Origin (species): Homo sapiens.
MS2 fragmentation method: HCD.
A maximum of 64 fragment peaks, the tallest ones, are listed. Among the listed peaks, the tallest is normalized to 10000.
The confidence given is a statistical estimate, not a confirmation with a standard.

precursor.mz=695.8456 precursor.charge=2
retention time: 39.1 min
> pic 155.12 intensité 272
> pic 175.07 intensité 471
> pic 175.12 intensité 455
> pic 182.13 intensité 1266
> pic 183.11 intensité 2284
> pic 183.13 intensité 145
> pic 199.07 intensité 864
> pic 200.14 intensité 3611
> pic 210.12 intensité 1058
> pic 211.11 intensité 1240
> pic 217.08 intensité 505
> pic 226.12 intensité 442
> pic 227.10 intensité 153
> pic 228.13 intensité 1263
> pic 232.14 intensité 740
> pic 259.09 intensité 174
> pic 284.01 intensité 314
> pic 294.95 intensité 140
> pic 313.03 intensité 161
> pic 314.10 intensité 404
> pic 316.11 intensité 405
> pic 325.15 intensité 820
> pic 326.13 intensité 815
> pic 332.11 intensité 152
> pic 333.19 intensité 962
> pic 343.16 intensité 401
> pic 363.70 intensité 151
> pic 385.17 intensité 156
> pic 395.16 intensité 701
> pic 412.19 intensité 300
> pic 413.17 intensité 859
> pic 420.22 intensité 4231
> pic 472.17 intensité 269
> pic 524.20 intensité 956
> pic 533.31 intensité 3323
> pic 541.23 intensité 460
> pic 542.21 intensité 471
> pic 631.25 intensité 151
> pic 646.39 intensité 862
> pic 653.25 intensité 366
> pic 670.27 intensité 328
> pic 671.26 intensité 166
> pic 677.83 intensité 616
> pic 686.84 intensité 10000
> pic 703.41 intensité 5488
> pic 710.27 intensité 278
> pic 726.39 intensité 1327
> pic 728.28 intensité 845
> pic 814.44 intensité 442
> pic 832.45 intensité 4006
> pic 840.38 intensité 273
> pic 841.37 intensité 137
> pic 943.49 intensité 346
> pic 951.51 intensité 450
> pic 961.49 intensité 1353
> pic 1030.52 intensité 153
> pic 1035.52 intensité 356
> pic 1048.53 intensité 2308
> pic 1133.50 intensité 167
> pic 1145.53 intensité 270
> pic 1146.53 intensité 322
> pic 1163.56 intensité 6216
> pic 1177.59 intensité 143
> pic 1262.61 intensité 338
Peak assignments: y1 175.12, int SE-H2O 199.07, a2 200.14, b2-H2O 210.12, b2-NH3 211.11, int SE 217.08, b2 228.13, y2 232.14, int EE 259.09, int DSE-H2O 314.10, int EEG 316.11, b3-H2O 325.15, b3-NH3 326.13, int DSE 332.11, y3 333.19, b3 343.16, b4-H2O 412.19, b4-NH3 413.17, y4 420.22, y5 533.31, b5-H2O 541.23, b5-NH3 542.21, y6 646.39, b6-H2O 670.27, b6-NH3 671.26, p-H2O²⁺ 686.84, y7 703.41, b7-NH3 728.28, y8-H2O 814.44, y8 832.45, b8-H2O 840.38, b8-NH3 841.37, y9-H2O 943.49, y9 961.49, y10-H2O 1030.52, y10 1048.53, y11-NH3 1146.53, y11 1163.56, y12 1262.61
Top candidate: QVDSEEGLLSTGR, confident
Modified residues: none | Elemental formula: C56H95N17O24 | Monoisotopic mass: 1389.6736 Da | Precursor error: +2.2 ppm | Protein match: Protocadherin-12 (PCDH12, Q9NPG4) | Protein positions: 78-90 | Taxon: Homo sapiens | Precursor neutral mass: 1389.677 Da | Stretches of unproven order: none